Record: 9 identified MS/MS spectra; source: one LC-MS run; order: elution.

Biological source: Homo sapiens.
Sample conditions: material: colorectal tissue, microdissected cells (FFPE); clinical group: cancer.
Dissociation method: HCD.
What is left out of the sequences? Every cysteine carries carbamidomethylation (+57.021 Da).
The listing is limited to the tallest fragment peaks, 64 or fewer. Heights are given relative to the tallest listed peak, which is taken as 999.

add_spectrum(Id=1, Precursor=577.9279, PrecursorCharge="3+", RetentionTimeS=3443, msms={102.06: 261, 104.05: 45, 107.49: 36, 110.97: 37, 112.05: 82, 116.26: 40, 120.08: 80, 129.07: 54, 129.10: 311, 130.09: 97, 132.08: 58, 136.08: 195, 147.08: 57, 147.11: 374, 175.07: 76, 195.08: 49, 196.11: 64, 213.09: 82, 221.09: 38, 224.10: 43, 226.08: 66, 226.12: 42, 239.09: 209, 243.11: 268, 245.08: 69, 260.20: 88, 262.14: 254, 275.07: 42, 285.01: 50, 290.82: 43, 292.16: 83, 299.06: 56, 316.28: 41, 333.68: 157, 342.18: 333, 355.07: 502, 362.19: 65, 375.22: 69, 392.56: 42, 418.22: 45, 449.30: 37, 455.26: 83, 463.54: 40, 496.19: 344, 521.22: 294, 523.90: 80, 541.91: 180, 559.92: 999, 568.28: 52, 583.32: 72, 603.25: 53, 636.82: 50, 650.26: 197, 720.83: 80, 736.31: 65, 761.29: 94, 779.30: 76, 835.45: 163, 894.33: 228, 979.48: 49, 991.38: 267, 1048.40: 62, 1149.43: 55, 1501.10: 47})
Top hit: NQVIQTGPDEEGSDDK, secure, 99%
Elemental formula: C69H110N20O32
Protein: Importin-7 (IPO7, O95373)
Fragment matches: y1 at 147.11, y9^2 at 496.19, b3 at 342.18, y1-18 at 129.10, y5 at 521.22, b2 at 243.11, y9 at 991.38, imm. E at 102.06, y2 at 262.14, y8 at 894.33, y6 at 650.26, y1-17 at 130.09, y7-18 at 761.29, b4 at 455.26, y7 at 779.30, b5 at 583.32, b2-17 at 226.08, y10 at 1048.40

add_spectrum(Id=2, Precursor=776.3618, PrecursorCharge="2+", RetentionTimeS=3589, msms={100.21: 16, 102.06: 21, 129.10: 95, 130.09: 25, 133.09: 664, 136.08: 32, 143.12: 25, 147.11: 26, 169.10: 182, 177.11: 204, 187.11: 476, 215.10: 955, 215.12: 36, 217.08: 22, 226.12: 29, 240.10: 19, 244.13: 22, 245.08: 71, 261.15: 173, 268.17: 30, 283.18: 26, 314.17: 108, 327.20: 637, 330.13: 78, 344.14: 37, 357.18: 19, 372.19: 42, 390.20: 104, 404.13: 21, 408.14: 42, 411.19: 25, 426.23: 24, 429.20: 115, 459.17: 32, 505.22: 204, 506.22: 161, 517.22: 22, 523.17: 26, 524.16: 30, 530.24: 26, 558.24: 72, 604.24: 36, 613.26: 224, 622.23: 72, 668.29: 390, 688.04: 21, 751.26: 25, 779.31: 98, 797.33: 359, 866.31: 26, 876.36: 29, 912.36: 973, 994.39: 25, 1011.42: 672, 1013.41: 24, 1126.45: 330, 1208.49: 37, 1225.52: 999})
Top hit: (+42.01)-RKVDVDEYDENK, probable, 90%
Elemental formula: C65H102N18O26
Protein: Actin-related protein 2/3 complex subunit 5 (ARPC5, O15511)
Fragment matches: y10 at 1225.52, y7 at 912.36, internal VD at 215.10, y8 at 1011.42, internal VD-28 at 187.11, y5 at 668.29, y6 at 797.33, y9 at 1126.45, y10^2 at 613.26, y4 at 505.22, y2 at 261.15, y8^2 at 506.22, internal VDVD at 429.20, internal VDV at 314.17, y3 at 390.20, y6-18 at 779.31, y1-18 at 129.10, internal DVD at 330.13, internal DE at 245.08, y3-18 at 372.19, internal DEY at 408.14, internal VDE at 344.14, y10-17 at 1208.49, imm. Y at 136.08, internal DVDE at 459.17, y1 at 147.11, internal DEYD at 523.17, y1-17 at 130.09, y8-17 at 994.39, y2-17 at 244.13, internal DE-28 at 217.08, imm. E at 102.06

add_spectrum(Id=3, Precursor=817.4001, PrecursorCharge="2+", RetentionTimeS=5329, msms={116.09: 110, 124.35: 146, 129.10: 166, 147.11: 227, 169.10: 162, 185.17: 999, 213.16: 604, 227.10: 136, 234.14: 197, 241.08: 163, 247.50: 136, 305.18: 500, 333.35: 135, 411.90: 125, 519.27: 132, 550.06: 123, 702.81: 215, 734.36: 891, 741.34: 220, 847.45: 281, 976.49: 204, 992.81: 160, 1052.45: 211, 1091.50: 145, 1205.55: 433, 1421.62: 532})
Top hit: VLSENDELSQDVASK, secure, 99%
Elemental formula: C67H112N18O29
Protein: Proteasome adapter and scaffold protein ECM29 (ECPAS, Q5VYK3)
Fragment matches: a2 at 185.17, y7 at 734.36, b2 at 213.16, y13 at 1421.62, y3 at 305.18, y11 at 1205.55, y8 at 847.45, y1 at 147.11, y13-17^2 at 702.81, y9 at 976.49, y2 at 234.14, y1-18 at 129.10, y10 at 1091.50, y5 at 519.27

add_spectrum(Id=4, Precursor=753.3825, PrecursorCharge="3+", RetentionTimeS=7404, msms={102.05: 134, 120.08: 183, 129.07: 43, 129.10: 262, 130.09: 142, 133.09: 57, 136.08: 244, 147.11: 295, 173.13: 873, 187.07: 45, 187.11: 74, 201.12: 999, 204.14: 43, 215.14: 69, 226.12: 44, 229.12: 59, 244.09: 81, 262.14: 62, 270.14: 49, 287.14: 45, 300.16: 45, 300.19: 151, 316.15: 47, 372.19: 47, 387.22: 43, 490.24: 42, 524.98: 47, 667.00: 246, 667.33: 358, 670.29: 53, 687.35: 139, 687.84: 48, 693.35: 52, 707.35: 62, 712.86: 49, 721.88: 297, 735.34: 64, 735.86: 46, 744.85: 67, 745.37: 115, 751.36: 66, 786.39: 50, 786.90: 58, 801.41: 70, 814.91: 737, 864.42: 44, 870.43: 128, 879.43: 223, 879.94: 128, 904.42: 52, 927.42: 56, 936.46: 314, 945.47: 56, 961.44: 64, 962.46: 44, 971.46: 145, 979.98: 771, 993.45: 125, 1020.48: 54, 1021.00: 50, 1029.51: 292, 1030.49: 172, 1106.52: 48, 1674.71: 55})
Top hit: SLVSNEGEGEQNEIRILQDK, probable, 90%
Elemental formula: C93H156N28O37
Protein: Inositol 1,4,5-trisphosphate-gated calcium channel ITPR3 (ITPR3, Q14573)
Fragment matches: b2 at 201.12, a2 at 173.13, y17^2 at 979.98, y14^2 at 814.91, y16^2 at 936.46, y12^2 at 721.88, y1 at 147.11, y18^2 at 1029.51, y1-18 at 129.10, b3 at 300.19, y17-17^2 at 971.46, y1-17 at 130.09, imm. E at 102.05, y15-18^2 at 870.43, internal NE at 244.09, internal VS at 187.11, y2 at 262.14, y13^2 iso1 at 786.90, y18-17^2 at 1021.00, y13^2 at 786.39, y3-18 at 372.19, internal EG at 187.07, b4 at 387.22

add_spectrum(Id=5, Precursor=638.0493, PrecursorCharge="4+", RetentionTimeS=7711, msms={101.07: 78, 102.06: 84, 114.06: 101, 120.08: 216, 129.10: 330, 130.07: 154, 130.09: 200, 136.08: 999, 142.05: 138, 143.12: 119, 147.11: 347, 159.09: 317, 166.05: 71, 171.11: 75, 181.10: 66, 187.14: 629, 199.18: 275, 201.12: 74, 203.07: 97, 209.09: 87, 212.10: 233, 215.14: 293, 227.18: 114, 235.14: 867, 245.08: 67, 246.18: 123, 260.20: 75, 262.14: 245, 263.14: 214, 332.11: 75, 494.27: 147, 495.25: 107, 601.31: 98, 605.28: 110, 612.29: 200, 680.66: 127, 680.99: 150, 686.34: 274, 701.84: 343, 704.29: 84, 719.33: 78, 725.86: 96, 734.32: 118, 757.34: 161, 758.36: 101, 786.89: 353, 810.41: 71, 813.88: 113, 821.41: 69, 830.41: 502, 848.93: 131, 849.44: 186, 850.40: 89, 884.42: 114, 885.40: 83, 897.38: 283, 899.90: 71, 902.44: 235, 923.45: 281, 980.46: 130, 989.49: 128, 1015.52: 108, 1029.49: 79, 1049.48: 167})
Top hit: YVDDPNWSGIGVVRYEHANDDK, probable, 90%
Elemental formula: C112H161N31O38
Protein: Pyridoxal-dependent decarboxylase domain-containing protein 1 (PDXDC1, Q6P996)
Fragment matches: imm. Y at 136.08, a2 at 235.14, y15^2 at 830.41, y14^2 at 786.89, y1 at 147.11, y12^2 at 701.84, y1-18 at 129.10, imm. W at 159.09, y16^2 at 923.45, y18^3 at 686.34, y2 at 262.14, internal PN at 212.10, b2 at 263.14, y1-17 at 130.09, y17^2 at 980.46, internal GI-28 at 143.12, parent^3 at 850.40, b6 at 704.29, imm. E at 102.06, internal GI at 171.11, y15-18^2 at 821.41

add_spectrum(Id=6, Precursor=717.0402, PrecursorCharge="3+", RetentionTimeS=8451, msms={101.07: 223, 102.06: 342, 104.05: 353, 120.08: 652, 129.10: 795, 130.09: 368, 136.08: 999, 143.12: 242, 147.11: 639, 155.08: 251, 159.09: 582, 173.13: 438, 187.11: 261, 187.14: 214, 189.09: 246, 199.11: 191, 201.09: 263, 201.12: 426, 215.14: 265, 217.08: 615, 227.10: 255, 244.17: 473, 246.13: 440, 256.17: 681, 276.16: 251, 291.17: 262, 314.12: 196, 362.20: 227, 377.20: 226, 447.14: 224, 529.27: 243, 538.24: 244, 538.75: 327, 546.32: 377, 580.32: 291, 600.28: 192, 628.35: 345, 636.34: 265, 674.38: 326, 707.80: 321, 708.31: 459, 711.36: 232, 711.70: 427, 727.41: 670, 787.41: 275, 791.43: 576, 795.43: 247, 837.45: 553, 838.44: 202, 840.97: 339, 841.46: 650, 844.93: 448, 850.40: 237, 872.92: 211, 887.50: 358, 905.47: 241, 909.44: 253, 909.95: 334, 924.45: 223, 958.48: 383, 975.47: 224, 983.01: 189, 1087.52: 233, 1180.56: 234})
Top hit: ISRGDVVNQDDLYQALASGK, probable, 90%
Elemental formula: C91H149N27O33
Protein: Glyoxylate reductase/hydroxypyruvate reductase (GRHPR, Q9UBQ7)
Fragment matches: imm. Y at 136.08, y1-18 at 129.10, internal ALA at 256.17, b7 at 727.41, b8 at 841.46, y1 at 147.11, y8 at 837.45, a2 at 173.13, parent-17^3 iso1 at 711.70, b2 at 201.12, y6 at 546.32, y1-17 at 130.09, b6 at 628.35, y7 at 674.38, y3 at 291.17, y2-17 at 187.11, b5 at 529.27, y11 at 1180.56, parent-17^3 at 711.36, y4 at 362.20, imm. Q at 101.07, b11^2 at 600.28

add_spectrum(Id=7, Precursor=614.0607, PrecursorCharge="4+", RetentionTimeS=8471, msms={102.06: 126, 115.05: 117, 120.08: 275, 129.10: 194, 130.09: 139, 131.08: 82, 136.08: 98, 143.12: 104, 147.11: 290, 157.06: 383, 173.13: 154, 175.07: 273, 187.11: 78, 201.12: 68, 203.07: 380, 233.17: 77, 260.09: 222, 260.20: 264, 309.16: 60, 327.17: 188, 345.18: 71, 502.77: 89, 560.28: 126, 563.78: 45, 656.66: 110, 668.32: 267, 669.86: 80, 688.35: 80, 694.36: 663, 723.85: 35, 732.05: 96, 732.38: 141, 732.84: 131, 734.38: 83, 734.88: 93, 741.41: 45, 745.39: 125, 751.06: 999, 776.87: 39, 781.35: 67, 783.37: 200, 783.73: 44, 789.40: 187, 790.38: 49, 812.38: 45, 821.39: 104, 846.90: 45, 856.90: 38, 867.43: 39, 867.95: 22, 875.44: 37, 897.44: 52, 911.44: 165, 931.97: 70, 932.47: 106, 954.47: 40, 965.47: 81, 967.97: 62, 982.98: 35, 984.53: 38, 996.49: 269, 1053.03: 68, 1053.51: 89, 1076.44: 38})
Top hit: SDGIIRVFTESEDRTASAEEIK, secure, 99%
Elemental formula: C103H169N29O40
Protein: Phospholipase A-2-activating protein (PLAA, Q9Y263)
Fragment matches: y20^3 at 751.06, y18^3 at 694.36, b2 at 203.07, y1 at 147.11, imm. F at 120.08, a2 at 175.07, y12^2 at 668.32, y2 at 260.20, b3 at 260.09, y14^2 at 783.37, y1-18 at 129.10, y21^3 at 789.40, y19^3 iso1 at 732.38, y1-17 at 130.09, y13^2 at 732.84, imm. E at 102.06, y10^2 at 560.28, y17^3 at 656.66, y19^3 at 732.05, y9^2 at 502.77, y16-18^2 at 897.44, y15^2 at 856.90, y13-18^2 at 723.85

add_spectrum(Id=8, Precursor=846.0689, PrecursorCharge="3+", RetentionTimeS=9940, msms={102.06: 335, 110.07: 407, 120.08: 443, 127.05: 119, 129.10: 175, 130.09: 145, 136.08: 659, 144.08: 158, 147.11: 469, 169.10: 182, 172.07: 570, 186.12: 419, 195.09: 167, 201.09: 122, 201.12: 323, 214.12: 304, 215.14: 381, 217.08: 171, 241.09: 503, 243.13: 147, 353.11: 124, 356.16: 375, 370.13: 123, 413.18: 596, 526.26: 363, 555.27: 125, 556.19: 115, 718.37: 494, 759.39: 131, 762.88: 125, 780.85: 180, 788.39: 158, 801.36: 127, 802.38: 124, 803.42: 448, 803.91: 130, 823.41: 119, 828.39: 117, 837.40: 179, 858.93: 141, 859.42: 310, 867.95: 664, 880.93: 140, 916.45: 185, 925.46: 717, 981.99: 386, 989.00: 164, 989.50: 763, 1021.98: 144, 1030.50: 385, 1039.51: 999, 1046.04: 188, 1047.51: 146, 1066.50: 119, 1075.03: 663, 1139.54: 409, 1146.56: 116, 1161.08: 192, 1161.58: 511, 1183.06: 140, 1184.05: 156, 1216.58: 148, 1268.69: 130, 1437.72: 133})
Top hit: NGSEADIDEGLYSRQLYVLGHEA, secure, 99%
Elemental formula: C109H166N30O40
Protein: Ubiquitin-like modifier-activating enzyme 1 (UBA1, P22314)
Fragment matches: y18^2 at 1039.51, y16^2 at 925.46, y15^2 at 867.95, y19^2 at 1075.03, imm. Y at 136.08, y4 at 413.18, b2 at 172.07, b3-18 at 241.09, y12^2 at 718.37, y14^2 at 803.42, y20^2 at 1139.54, imm. H at 110.07, y17^2 at 981.99, y18-18^2 at 1030.50, y3 at 356.16, y5 at 526.26, imm. E at 102.06, y15-17^2 at 859.42, y16-18^2 at 916.45, internal SE at 217.08, internal GH at 195.09, y7 at 788.39, a2 at 144.08, y15-18^2 at 858.93, y21^2 at 1183.06, b4-18 at 370.13, y2-18 at 201.09, y19-17^2 at 1066.50, b6-18 at 556.19

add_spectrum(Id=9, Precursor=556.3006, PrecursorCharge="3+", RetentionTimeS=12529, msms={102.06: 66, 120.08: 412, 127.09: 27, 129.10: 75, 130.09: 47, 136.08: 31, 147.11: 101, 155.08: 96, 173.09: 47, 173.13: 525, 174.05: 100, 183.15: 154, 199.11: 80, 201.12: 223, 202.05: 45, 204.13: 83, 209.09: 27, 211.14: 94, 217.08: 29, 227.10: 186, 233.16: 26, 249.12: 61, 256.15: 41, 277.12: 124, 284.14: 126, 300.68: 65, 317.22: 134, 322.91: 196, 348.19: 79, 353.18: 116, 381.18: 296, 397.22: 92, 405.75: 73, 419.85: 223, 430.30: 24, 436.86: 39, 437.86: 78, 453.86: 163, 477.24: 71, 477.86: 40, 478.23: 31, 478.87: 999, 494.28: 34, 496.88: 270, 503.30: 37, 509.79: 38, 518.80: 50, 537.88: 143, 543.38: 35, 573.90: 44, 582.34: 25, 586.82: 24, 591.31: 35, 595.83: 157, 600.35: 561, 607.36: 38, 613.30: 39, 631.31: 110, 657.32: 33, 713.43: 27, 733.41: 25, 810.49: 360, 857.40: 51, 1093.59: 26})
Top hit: SLFEPGPEPLPWLGK, secure, 99%
Elemental formula: C81H119N17O21
Protein: Integrator complex subunit 14 (INTS14, Q96SY0)
Fragment matches: y5 at 600.35, a2 at 173.13, imm. F at 120.08, y7 at 810.49, internal EPGP at 381.18, b2 at 201.12, internal EP at 227.10, y11^2 at 595.83, internal PL-28 at 183.15, y3 at 317.22, internal PW at 284.14, internal FE at 277.12, b6 at 631.31, y1 at 147.11, internal PG at 155.08, internal PL at 211.14, internal LPW at 397.22, y2 at 204.13, internal EP-28 at 199.11, b3 at 348.19, y1-18 at 129.10, y7^2 at 405.75, b4 at 477.24, imm. E at 102.06, y5^2 at 300.68, internal FE-28 at 249.12, b8 at 857.40, y9^2 at 518.80, y1-17 at 130.09, b6-18 at 613.30, internal PLPWL at 607.36, y9-18^2 at 509.79, y4 at 503.30, internal PGPEPL at 591.31, internal PLPW at 494.28, internal PGPEP at 478.23, internal PG-28 at 127.09, internal EP-18 at 209.09, y11-18^2 at 586.82